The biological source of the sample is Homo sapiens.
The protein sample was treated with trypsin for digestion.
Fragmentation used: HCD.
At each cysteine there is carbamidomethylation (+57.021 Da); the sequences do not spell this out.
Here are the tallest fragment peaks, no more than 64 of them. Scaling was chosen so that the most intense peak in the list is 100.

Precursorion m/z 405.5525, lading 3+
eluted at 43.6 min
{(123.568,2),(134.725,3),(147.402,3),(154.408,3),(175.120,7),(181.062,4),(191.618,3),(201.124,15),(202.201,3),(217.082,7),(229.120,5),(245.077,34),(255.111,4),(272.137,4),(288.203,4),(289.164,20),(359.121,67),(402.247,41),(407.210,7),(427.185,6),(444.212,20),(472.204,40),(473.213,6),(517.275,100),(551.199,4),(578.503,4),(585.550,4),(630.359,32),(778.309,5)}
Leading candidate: DENILIDLNR
P(correct): 0.99
Calculated monoisotopic mass: 1213.6303 Da | Share of listed intensity explained: 86% | Bond coverage: 8 of 9 | Protein: Serine/threonine-protein kinase pim-1 (PIM1, P11309) | Observed mass: 1213.636 Da
Ions assigned: 175.120 -> y1, 201.124 -> internal ID-28, 217.082 -> a2, 229.120 -> internal ID, 245.077 -> b2, 272.137 -> y2-17, 289.164 -> y2, 359.121 -> b3, 402.247 -> y3, 444.212 -> a4, 472.204 -> b4, 517.275 -> y4, 630.359 -> y5